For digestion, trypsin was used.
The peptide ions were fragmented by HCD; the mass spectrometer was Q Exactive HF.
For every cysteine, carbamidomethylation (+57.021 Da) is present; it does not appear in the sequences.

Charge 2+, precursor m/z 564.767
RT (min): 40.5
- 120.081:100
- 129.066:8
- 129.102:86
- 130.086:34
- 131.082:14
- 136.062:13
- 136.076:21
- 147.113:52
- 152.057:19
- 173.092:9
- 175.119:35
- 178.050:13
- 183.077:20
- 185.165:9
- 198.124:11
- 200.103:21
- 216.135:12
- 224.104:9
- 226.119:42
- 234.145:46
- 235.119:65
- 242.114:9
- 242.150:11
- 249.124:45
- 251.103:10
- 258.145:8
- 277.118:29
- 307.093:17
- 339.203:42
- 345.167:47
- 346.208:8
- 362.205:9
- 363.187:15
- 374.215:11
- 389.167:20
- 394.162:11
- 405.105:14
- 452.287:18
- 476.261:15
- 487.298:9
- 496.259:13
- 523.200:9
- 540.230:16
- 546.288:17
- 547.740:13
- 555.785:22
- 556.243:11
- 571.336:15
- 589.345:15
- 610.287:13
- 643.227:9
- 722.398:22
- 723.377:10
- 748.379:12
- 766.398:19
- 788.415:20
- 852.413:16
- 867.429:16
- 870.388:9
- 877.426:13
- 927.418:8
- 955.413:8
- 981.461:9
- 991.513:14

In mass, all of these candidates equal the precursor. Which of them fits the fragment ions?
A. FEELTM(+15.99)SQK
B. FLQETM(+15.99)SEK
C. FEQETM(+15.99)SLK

It is A, FEELTM(+15.99)SQK. How many b and y ions does each candidate match? 7 for A, 3 for B and 4 for C.

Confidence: 0.99
Assignments: immonium F (120.08), y1-H2O (129.10), y1-NH3 (130.09), y1 (147.11), a2 (249.12), y2-NH3 (258.15), b2 (277.12), y3 (362.21), y5-CH4SO (546.29), y5 (610.29), y6 (723.38), y7-CH4SO (788.42), y7 (852.41), y8 (981.46)